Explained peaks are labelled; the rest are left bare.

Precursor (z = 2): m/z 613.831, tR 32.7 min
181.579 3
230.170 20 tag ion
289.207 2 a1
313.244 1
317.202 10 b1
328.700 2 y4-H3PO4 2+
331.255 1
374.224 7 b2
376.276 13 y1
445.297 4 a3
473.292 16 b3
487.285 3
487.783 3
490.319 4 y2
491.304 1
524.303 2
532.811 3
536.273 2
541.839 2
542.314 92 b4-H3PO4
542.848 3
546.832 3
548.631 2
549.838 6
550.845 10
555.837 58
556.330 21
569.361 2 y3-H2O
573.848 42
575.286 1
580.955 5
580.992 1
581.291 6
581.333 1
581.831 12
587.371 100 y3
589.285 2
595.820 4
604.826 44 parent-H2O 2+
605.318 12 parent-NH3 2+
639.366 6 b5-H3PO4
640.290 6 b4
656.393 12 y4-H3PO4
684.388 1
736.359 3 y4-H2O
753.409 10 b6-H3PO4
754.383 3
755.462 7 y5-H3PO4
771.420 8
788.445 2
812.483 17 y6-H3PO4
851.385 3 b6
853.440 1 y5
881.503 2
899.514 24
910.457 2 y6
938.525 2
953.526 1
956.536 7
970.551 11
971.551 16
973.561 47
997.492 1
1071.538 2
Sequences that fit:
1. [+229.1629]-SGVS[+79.9663]PNK[+229.1629]	almost certain, 99%
Molecular formula: C44[13C]8H90N11[15N]2O18P
Calculated mass: 1225.6473 Da
Backbone bonds with an ion: 6 of 6
From protein: Protein transport protein Sec24B, putative (PF3D7_0405100, C0H489)
Location: 687-693
Residues whose order the peaks leave open: none

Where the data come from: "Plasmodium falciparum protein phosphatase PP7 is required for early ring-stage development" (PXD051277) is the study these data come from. Source organism: Plasmodium falciparum 3D7. Recorded for this sample: strain: 3D7 DiCre PP7-HA:loxP; material: schizonts (saponin-lysed parasite pellet); medium: RPMI 1640 with Albumax II in human erythrocytes; extract: SMOAC phosphopeptide enrichment, basic reversed-phase fractionation; tmt channels: vehicle (DMSO) vs rapamycin-induced PP7 disruption, 5 each; fraction: fraction 4. The digesting enzyme was trypsin. For these measurements the instrument was Orbitrap Eclipse and fragmentation was done by CID.